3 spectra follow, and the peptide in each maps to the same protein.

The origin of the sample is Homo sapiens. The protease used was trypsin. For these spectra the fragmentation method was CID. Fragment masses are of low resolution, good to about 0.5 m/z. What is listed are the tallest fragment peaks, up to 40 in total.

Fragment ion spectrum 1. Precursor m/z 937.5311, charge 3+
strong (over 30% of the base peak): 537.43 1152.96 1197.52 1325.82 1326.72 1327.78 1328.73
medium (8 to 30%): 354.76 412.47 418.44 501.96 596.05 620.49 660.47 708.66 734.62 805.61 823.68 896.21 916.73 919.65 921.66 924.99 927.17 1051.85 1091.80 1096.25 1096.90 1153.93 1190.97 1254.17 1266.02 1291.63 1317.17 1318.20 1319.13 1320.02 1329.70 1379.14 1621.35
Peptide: (tmtpro)-LSDNAQSAVEILLTIDDTK(tmtpro)R (99%)
Ion assignments:
* 412.47 = y4²⁺
* 418.44 = b1
* 596.05 = b9²⁺
* 620.49 = b3
* 660.47 = b10²⁺
* 708.66 = y3
* 734.62 = b4
* 805.61 = b5
* 823.68 = y4
* 896.21 = y13²⁺
* 916.73 = b6-NH3
* 921.66 = y5-NH3
* 1051.85 = y6
* 1091.80 = b8
* 1096.25 = y17²⁺
* 1152.96 = y7
* 1190.97 = b9
* 1197.52 = y19²⁺
* 1266.02 = y8
* 1319.13 = b19²⁺
* 1320.02 = b10
* 1379.14 = y9
* 1621.35 = y11

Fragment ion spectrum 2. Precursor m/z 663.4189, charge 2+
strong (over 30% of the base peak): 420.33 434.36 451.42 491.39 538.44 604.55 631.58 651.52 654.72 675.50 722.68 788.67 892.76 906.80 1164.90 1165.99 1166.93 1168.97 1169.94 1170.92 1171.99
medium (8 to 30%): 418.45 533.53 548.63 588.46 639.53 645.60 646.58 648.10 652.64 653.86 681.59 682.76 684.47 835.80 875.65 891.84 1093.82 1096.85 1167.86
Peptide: (tmtpro)-DALALSK(tmtpro) (99%)
Ion assignments:
* 418.45 = y5²⁺
* 420.33 = b1
* 451.42 = y1
* 491.39 = b2
* 538.44 = y2
* 604.55 = b3
* 651.52 = y3
* 652.64 = y3 13C
* 654.72 = precursor-H2O²⁺
* 675.50 = b4
* 722.68 = y4
* 788.67 = b5
* 835.80 = y5
* 875.65 = b6
* 906.80 = y6

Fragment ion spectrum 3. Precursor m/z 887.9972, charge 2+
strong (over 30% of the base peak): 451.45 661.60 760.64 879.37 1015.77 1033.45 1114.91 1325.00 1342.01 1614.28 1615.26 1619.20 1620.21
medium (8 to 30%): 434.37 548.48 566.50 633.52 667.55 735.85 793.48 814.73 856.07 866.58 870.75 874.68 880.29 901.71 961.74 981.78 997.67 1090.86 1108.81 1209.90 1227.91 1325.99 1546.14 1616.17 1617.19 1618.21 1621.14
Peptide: (tmtpro)-ENIVNSFTDK(tmtpro) (99%)
Ion assignments:
* 434.37 = b1
* 451.45 = y1 or y5²⁺
* 548.48 = b2
* 566.50 = y2
* 633.52 = a3
* 661.60 = b3
* 667.55 = y3
* 760.64 = b4
* 814.73 = y4
* 874.68 = b5
* 879.37 = precursor-H2O²⁺
* 901.71 = y5
* 961.74 = b6
* 997.67 = y6-H2O
* 1015.77 = y6
* 1090.86 = b7-H2O
* 1108.81 = b7
* 1114.91 = y7
* 1209.90 = b8 or y8-H2O
* 1227.91 = y8
* 1325.00 = b9
* 1325.99 = b9 13C
* 1342.01 = y9

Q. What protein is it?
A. Serine/threonine-protein kinase greatwall (MASTL, Q96GX5).

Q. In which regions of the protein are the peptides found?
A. DALALSK (83-89), ENIVNSFTDK (507-516), LSDNAQSAVEILLTIDDTKR (804-823).

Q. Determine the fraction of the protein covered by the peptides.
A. Residues covered: 37; residues in the protein: 879; coverage: 4%.